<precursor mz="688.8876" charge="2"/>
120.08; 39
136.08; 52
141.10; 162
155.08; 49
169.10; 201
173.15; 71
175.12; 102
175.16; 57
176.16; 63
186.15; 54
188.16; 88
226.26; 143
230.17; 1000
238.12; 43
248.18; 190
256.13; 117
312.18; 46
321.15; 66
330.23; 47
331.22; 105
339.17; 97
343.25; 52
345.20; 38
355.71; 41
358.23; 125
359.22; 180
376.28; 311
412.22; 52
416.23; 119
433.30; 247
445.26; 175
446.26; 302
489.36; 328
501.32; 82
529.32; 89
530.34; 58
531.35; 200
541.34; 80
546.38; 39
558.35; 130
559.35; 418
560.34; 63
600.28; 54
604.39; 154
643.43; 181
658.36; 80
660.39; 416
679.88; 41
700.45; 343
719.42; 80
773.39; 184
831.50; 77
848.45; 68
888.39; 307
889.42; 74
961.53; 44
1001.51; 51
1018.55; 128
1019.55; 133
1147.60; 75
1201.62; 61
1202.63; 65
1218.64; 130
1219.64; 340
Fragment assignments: {"230.17": "intact tag", "331.22": "a1", "359.22": "b1", "376.28": "y1", "416.23": "b2", "489.36": "y2", "501.32": "a3", "529.32": "b3", "604.39": "y3", "658.36": "b4", "679.88": "parent-H2O 2+", "719.42": "y4", "773.39": "b5", "848.45": "y5", "961.53": "y6", "1001.51": "b7", "1018.55": "y7", "1019.55": "y7 isotope"}
Best candidate: [+229.1629]-EGLEN[+0.9840]DLK[+229.1629] [99%]
Modifications: a TMT 6/10/11-plex tag on the N-terminus, deamidation on N5 and a TMT 6/10/11-plex tag on K8; Calculated mass: 1375.7601 Da; Precursor mass error: +0.4 ppm; Matched intensity: 35%; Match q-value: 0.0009; Protein: Programmed cell death 6-interacting protein (PDCD6IP, Q8WUM4); Taxon: Homo sapiens; Observed mass: 1375.761 Da; Order not shown by the fragments: none

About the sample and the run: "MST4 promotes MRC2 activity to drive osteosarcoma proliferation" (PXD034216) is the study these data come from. Sampled organism(s): Homo sapiens. The sample: strain: SaOS-2; material: osteosarcoma cells; tmt mix: MST4 overexpression and empty vector control, three replicates each. Digestion enzyme: trypsin. Spectra from Orbitrap Fusion, fragmentation method HCD.